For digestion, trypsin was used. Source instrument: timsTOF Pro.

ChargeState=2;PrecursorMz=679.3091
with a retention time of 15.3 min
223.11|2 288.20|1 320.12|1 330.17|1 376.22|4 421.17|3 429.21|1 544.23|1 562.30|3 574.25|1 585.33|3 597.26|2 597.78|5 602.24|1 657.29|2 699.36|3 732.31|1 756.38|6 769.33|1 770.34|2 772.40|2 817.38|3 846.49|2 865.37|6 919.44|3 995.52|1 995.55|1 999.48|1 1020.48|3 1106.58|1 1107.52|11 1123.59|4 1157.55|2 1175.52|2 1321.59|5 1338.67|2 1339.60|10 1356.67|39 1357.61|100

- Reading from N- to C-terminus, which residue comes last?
  K, that is, lysine.

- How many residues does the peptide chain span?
  11 residues.

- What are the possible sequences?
  YSSTYGHWTQK [0.99]

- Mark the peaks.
  223.11 a2; 320.12 b3-H2O; 376.22 y3; 421.17 b4-H2O; 562.30 y4; 597.26 b10-H2O²⁺; 597.78 y10²⁺; 602.24 b5; 699.36 y5; 756.38 y6; 919.44 y7; 1020.48 y8; 1107.52 y9; 1357.61 precursor

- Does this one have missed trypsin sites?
  None were missed.

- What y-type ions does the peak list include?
  y3, y4, y5, y6, y7, y8, y9 and y10.